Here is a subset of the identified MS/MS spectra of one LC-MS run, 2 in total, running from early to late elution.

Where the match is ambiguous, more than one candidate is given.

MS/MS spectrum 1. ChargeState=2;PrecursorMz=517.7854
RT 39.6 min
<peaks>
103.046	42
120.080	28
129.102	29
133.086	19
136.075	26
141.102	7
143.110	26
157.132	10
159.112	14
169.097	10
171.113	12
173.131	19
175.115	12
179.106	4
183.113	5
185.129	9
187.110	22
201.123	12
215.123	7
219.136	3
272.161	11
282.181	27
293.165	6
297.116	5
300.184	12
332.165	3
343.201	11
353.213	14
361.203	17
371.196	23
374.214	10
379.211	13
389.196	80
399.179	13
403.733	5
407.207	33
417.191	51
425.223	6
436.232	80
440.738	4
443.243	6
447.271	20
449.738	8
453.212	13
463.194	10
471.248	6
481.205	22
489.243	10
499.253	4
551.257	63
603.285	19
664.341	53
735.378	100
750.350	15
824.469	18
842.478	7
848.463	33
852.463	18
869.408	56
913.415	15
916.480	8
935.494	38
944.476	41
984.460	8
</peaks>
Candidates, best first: {"VSIAIN(+0.98)GFGR": 0.99}
Calculated monoisotopic mass: 1033.5556 Da
Precursor mass error: +0.6 ppm
Precursor neutral mass: 1033.556 Da
Order not shown by the fragments: F8-R10
Identified fragments:
* 120.08 = imm F
* 159.11 = a2
* 169.10 = b2-H2O
* 187.11 = b2
* 272.16 = int SIA
* 282.18 = b3-H2O
* 379.21 = y3
* 436.23 = y4
* 551.26 = y5
* 664.34 = y6
* 735.38 = y7
* 848.46 = y8
* 935.49 = y9

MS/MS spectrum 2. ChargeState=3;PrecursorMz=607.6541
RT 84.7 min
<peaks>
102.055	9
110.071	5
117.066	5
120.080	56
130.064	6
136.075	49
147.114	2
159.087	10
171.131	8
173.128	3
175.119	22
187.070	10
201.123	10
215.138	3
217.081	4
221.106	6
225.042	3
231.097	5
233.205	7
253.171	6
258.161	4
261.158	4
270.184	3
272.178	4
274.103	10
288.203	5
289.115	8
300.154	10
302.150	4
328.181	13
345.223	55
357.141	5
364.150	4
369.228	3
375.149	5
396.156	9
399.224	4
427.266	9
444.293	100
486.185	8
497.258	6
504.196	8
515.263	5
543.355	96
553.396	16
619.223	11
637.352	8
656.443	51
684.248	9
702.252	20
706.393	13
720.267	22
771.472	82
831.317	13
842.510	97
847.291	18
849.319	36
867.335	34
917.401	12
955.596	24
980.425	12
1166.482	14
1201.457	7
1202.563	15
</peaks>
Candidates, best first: {"SGETEDPFIADLVVGLR via the M+3 peak": 0.99}
Calculated monoisotopic mass: 1816.9207 Da
Precursor neutral mass: 1819.940 Da (M+3 peak)
Order not shown by the fragments: S1-E3, P7-F8
Identified fragments:
* 102.06 = imm E
* 117.07 = a2
* 120.08 = imm F
* 175.12 = y1
* 187.07 = int GE
* 231.10 = int ET
* 261.16 = int FI
* 274.10 = b3
* 288.20 = y2
* 300.15 = int IAD
* 345.22 = y3
* 357.14 = b4-H2O
* 375.15 = b4
* 399.22 = int ADLV
* 427.27 = y4-NH3
* 444.29 = y4
* 486.19 = b5-H2O
* 504.20 = b5
* 543.36 = y5
* 619.22 = b6
* 656.44 = y6
* 771.47 = y7
* 842.51 = y8
* 955.60 = y9

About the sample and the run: The proteins underwent trypsin digestion.